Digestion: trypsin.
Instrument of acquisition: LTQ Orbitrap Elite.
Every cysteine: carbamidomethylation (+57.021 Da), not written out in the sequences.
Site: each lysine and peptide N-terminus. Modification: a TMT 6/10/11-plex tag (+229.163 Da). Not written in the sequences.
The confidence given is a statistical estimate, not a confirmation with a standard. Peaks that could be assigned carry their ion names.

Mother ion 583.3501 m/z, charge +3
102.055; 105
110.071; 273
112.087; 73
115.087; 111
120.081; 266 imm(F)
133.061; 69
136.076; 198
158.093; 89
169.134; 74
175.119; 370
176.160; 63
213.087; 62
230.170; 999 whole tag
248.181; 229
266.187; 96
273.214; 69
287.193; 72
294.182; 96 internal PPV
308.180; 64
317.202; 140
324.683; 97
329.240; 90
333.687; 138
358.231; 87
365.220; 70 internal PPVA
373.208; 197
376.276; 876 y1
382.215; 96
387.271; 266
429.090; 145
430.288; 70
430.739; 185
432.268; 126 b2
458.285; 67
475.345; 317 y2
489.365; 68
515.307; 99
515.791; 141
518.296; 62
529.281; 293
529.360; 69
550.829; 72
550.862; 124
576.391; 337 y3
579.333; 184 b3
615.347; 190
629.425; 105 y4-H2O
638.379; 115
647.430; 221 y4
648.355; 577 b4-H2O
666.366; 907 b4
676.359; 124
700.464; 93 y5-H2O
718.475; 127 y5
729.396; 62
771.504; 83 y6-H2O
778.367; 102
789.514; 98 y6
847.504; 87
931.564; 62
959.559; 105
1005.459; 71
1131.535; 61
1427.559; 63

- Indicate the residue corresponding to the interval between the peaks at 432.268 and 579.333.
  The gap equals 147.065 and corresponds to phenylalanine (F), which has a residue mass of 147.068.

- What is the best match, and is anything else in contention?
  TTFSPPVAAATVK
Conf.: firm